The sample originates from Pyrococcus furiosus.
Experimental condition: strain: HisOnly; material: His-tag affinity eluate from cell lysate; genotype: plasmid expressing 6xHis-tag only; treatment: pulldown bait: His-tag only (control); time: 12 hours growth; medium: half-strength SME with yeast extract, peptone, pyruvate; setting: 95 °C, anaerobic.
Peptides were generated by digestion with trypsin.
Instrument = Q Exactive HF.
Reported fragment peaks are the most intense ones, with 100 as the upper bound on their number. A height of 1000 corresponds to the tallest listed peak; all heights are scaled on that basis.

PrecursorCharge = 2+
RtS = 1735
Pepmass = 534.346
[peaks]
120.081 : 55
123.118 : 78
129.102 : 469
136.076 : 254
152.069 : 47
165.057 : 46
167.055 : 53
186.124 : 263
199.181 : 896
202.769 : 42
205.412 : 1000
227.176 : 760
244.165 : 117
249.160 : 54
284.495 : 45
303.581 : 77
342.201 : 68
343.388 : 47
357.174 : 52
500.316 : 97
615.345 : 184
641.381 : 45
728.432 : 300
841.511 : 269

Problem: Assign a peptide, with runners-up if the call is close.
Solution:
1) ILILDAGKPK	0.99

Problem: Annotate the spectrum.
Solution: 129.10 -> y1-H2O | 186.12 -> int(GK) | 199.18 -> a2 | 227.18 -> b2 | 244.17 -> y2 | 342.20 -> int(ILD) | 357.17 -> int(LDAG) | 500.32 -> y5 | 615.35 -> y6 | 728.43 -> y7 | 841.51 -> y8

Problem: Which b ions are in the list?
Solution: b2.